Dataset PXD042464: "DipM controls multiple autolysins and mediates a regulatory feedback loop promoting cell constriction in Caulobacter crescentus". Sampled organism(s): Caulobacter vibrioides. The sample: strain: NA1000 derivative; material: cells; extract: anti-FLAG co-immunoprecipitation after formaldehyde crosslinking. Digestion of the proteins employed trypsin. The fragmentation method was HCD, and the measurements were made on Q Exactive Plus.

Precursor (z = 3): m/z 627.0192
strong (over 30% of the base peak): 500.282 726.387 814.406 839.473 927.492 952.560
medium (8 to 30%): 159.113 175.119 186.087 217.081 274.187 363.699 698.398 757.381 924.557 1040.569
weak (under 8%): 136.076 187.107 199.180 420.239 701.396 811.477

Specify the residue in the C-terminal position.
R, that is, arginine.

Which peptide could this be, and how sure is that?
* RLDGANVLIIGQEPEVR [near certain]

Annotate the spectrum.
175.119 y1
186.087 internal AN
274.187 y2
363.699 b7++
420.239 b8++
500.282 y4
698.398 a7
726.387 b7
757.381 y6
811.477 a8
814.406 y7
839.473 b8
924.557 a9
927.492 y8
952.560 b9
1040.569 y9